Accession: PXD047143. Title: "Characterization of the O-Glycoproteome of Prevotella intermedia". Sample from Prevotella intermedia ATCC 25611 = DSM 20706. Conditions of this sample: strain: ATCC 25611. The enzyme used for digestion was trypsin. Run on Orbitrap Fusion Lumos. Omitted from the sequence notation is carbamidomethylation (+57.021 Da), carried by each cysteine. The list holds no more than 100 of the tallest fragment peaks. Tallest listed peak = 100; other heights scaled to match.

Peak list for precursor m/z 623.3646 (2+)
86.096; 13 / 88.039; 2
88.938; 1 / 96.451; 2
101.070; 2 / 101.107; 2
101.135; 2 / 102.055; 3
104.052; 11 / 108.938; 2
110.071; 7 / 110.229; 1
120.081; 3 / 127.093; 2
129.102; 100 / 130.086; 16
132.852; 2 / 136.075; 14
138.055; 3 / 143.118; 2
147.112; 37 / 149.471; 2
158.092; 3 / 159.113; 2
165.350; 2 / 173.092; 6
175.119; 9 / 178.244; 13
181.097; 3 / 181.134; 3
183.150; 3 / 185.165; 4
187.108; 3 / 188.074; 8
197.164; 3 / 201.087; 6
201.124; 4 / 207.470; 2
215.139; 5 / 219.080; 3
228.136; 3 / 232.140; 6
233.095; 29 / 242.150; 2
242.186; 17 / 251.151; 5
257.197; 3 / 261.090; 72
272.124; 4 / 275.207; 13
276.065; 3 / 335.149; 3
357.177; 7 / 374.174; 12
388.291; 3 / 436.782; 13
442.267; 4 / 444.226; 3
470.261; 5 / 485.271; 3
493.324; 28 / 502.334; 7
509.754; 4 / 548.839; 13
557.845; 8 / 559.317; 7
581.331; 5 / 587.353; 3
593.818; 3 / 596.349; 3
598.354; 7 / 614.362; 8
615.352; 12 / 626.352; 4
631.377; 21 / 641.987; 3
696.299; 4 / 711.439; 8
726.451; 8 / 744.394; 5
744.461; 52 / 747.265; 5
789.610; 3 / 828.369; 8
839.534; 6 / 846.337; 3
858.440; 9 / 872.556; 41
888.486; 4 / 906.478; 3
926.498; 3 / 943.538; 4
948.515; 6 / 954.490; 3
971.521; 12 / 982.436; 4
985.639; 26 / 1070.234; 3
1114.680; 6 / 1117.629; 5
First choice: MEIKIENLKK (very strong)
PTMs: none; Elemental formula: C55H100N14O16S; Mass error: -1.3 ppm; Neutral mass: 1244.715 Da; Order not shown by the fragments: none
Ions assigned: imm. L/I at 86.096; imm. K at 101.107; imm. E at 102.055; imm. M at 104.052; y(1)-18 at 129.102; y(1)-17 at 130.086; y(1) at 147.112; internal NL at 228.136; a(2) at 233.095; internal IK at 242.186; y(2)-18 at 257.197; b(2) at 261.090; y(2) at 275.207; internal IEN at 357.177; b(3) at 374.174; y(3) at 388.291; y(7)^2+ at 436.782; internal IENL at 470.261; internal KIEN at 485.271; y(8)^2+ at 493.324; y(4) at 502.334; y(9)-18^2+ at 548.839; y(9)^2+ at 557.845; p-18^2+ at 614.362; b(5) at 615.352; y(5) at 631.377; y(6)-18 at 726.451; b(6) at 744.394; y(6) at 744.461; b(7) at 858.440; y(7) at 872.556; b(8)-17 at 954.490; b(8) at 971.521; y(8) at 985.639; y(9) at 1114.680